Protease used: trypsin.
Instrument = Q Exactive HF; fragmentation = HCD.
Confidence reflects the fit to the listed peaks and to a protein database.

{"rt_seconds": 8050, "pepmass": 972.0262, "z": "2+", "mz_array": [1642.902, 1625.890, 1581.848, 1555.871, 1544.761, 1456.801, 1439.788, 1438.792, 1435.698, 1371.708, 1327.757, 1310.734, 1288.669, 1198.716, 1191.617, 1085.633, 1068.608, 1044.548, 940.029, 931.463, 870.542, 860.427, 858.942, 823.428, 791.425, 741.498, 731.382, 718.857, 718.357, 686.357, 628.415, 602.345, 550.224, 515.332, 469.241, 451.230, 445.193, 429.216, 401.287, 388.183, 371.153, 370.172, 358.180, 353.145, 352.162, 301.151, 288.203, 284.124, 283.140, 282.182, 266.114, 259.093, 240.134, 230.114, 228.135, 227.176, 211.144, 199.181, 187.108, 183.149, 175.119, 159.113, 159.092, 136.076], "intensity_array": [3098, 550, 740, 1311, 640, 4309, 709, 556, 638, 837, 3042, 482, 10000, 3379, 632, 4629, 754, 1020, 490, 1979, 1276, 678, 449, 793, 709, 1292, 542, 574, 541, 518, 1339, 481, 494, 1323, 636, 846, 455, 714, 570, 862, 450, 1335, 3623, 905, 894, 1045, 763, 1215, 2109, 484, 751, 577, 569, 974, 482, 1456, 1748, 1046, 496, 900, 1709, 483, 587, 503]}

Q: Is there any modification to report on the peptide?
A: Affirmative: oxidation on M6.

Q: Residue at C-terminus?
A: R = arginine.

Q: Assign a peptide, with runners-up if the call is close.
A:
1) LLAPLM[Oxidation]PFLAEELWQR - 99%

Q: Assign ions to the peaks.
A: immonium W at 159.09, y1 at 175.12, a2 at 199.18, b2 at 227.18, internal-LAP at 282.18, internal-PLM[Oxidation] at 358.18, internal-ELW at 429.22, y4 at 602.35, y11-CH4SO^2 at 686.36, y11^2 at 718.36, y11^2+i at 718.86, y5 at 731.38, y13-CH4SO^2 at 791.43, y13^2 at 823.43, y14^2 at 858.94, y6 at 860.43, y7 at 931.46, parent-CH4SO^2 at 940.03, y8 at 1044.55, y9 at 1191.62, y10 at 1288.67, y11-CH4SO at 1371.71, y11 at 1435.70, y13-CH4SO at 1581.85

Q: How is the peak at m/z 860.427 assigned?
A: The peak at m/z 860.427 is the ion y6, which here means the last 6 residues (EELWQR), charge 1+.

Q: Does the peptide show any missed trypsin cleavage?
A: Zero missed sites.